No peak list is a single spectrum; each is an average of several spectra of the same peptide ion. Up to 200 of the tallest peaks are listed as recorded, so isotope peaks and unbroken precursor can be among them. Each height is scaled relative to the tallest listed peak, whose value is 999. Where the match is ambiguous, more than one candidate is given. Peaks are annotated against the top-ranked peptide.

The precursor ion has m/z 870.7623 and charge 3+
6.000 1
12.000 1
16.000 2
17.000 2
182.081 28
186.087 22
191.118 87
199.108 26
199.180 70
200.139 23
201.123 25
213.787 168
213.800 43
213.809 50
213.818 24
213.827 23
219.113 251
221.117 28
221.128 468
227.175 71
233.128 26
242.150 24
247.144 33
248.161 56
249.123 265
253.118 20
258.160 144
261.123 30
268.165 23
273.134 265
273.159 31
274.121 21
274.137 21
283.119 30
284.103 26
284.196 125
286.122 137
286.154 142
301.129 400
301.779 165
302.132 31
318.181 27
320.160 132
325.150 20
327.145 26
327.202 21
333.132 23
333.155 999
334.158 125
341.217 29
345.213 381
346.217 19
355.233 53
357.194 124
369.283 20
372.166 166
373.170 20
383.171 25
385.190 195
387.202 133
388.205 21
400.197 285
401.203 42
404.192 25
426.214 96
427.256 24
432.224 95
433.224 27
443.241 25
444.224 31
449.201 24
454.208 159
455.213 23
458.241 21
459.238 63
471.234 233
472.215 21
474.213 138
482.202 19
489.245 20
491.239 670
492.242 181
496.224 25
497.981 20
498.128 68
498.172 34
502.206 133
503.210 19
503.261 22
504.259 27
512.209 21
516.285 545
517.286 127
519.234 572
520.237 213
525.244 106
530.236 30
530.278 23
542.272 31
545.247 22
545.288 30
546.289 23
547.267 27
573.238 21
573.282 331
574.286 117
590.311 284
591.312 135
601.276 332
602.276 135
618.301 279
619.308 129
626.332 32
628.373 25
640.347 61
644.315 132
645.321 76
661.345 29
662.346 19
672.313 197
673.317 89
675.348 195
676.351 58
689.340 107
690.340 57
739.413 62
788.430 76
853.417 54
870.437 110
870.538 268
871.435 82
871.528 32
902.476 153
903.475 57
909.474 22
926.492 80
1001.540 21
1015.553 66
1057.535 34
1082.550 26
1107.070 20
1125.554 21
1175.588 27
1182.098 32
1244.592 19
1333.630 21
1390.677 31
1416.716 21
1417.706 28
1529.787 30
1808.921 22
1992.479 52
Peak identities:
| m/z | ion |
|---|---|
| 248.161 | y2 |
| 345.213 | y3 |
| 675.348 | y6 |
| 788.430 | y7 |
| 902.476 | y8 |
| 1015.553 | y9 |
| 1175.588 | y10 |
| 1390.677 | y13 |
| 284.196 | b3 |
| 926.492 | b9 |
| 1057.535 | b10 |
| 327.202 | y3-H2O |
| 346.217 | y3 isotope |
| 676.351 | y6 isotope |
| 903.475 | y8 isotope |
Leading candidate: VALIEQSNAMYGGTC[+57.0215]INIGC[+57.0215]IPTK 90%
Formula: C111H184N30O36S3 | Calculated monoisotopic mass: 2609.2652 Da | Bonds covered: 11 of 23 | Protein: Probable pyridine nucleotide-disulfide oxidoreductase RclA (rclA, P77212) | Residues: 29-52 | Protein's organism: Escherichia coli

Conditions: Species sampled: Escherichia coli. Fragmentation method: HCD.